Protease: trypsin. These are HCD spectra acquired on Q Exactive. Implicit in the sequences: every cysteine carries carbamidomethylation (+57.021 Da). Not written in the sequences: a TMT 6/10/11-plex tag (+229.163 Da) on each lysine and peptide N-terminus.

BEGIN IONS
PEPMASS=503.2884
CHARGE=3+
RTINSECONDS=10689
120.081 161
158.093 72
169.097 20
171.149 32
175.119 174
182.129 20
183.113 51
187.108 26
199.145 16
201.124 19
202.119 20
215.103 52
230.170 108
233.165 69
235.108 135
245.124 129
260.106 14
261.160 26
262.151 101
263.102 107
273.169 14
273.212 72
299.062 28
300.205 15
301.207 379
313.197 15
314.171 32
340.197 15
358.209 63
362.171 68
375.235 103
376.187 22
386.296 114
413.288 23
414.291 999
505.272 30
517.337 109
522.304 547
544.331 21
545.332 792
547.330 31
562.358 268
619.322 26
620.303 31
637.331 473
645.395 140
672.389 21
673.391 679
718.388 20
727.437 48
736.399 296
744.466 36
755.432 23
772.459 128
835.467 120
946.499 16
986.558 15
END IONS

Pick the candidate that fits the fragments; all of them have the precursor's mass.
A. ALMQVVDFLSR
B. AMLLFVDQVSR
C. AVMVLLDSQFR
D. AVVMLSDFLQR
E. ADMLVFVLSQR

Choose A, ALMQVVDFLSR.

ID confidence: 99%
Ion assignments:
m/z 120.08: F immonium
m/z 158.09: y1-17
m/z 171.15: int. VV-28
m/z 175.12: y1
m/z 183.11: int. LS-18
m/z 187.11: int. VD-28
m/z 199.15: int. VV
m/z 201.12: int. LS
m/z 215.10: int. VD
m/z 230.17: intact tag
m/z 233.17: int. FL-28
m/z 235.11: int. DF-28
m/z 245.12: y2-17
m/z 260.11: int. MQ
m/z 261.16: int. FL
m/z 262.15: y2
m/z 263.10: int. DF
m/z 273.21: a1
m/z 301.21: b1
m/z 314.17: int. VVD
m/z 358.21: y3-17
m/z 362.17: int. VDF
m/z 375.24: y3
m/z 376.19: int. DFL
m/z 386.30: a2
m/z 414.29: b2
m/z 505.27: y4-17
m/z 517.34: a3
m/z 522.30: y4
m/z 545.33: b3
m/z 619.32: y5-18
m/z 620.30: y5-17
m/z 637.33: y5
m/z 645.40: a4
m/z 673.39: b4
m/z 718.39: y6-18
m/z 736.40: y6
m/z 744.47: a5
m/z 755.43: b5-17
m/z 772.46: b5
m/z 835.47: y7
m/z 946.50: y8-17
m/z 986.56: b7